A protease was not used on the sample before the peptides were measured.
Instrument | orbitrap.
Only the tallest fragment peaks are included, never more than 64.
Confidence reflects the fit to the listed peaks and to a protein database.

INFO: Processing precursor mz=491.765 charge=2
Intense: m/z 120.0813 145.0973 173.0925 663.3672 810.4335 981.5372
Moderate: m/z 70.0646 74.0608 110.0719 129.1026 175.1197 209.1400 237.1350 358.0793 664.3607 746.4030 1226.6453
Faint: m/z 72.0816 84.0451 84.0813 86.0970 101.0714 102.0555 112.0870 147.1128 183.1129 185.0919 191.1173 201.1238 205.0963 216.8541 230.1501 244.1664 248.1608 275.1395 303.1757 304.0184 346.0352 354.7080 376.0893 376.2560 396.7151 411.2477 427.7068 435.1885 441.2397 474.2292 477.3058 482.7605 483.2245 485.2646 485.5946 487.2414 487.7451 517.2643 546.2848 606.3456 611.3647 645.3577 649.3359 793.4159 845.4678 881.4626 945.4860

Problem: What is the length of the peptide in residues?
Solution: It contains 9 residues.

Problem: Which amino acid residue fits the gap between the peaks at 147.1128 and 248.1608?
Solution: Subtraction gives 101.0480, which matches the residue mass of threonine (T) (101.0477).

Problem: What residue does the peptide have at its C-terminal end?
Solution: Lysine (K)

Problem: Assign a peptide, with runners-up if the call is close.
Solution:
  TAFGETKTK [confident, 99%]

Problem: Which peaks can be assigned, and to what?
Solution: 147.1128 = y_1, 248.1608 = y_2, 376.2560 = y_3, 477.3058 = y_4, 606.3456 = y_5, 663.3672 = y_6, 810.4335 = y_7, 441.2397 = y_8++, 173.0925 = b_2, 129.1026 = y_1-H2O, 230.1501 = y_2-H2O, 645.3577 = y_6-H2O, 793.4159 = y_7-NH3, 396.7151 = y_7-H2O++, 74.0608 = a_1, 145.0973 = a_2, 482.7605 = parent-H2O++, 205.0963 = FG internal, 435.1885 = FGET internal, 84.0451 = immonium E-H2O, 84.0813 = immonium K-NH3, 102.0555 = immonium E, 120.0813 = immonium F

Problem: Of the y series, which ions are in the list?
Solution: y1, y2, y3, y4, y5, y6, y7 and y8.

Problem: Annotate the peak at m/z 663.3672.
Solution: m/z 663.3672 is identified as y_6, representing the last 6 residues (GETKTK), charge 1+.

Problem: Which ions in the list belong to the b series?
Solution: b2.

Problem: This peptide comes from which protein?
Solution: 5-azacytidine-induced protein 2 (AZI2, Q9H6S1), residues 360 to 368.